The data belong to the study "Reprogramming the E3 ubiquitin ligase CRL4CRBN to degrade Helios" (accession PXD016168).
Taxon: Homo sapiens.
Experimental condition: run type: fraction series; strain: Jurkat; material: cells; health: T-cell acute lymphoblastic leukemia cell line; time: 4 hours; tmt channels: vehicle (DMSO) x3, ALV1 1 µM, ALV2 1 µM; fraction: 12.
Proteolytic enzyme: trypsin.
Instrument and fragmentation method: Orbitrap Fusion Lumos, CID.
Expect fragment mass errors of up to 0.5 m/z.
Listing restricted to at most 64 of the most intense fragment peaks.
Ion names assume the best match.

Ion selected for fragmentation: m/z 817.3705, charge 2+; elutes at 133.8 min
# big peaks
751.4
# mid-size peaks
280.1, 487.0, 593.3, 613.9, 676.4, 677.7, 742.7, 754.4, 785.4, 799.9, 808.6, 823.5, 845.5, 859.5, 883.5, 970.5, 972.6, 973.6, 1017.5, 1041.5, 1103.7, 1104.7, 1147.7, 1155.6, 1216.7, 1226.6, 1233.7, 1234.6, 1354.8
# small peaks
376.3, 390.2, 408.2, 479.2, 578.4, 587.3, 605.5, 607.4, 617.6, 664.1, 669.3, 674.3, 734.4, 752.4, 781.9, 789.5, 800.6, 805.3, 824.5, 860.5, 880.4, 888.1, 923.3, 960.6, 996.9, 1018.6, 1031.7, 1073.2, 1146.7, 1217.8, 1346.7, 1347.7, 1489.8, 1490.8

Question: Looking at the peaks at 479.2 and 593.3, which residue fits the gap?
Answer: It works out to 114.1, which fits asparagine (N) (residue mass 114.0).

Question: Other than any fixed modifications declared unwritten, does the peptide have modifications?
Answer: Yes; a TMT 6/10/11-plex tag on the N-terminus.

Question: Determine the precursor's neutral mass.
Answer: From (m/z − 1.00728) × 2 we get 1632.726 Da.

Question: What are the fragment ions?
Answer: y(2) at 280.1, y(3)-H2O at 390.2, y(3) at 408.2, y(4) at 479.2, y(5) at 593.3, b(3) at 607.4, y(7)-NH3 at 734.4, y(7) at 751.4, y(7) 13C at 752.4, b(4) at 754.4, precursor-H2O++ at 808.6, y(8) at 880.4, b(5) at 883.5, b(6) at 970.5, b(7) at 1041.5, b(8) at 1155.6, b(9) at 1226.6, b(10) at 1354.8

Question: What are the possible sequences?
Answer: (+229.16)-DFDFESANAQFN (99%)

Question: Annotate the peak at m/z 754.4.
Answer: That's b(4) at m/z 754.4, in other words the first 4 residues (DFDF), charge 1+.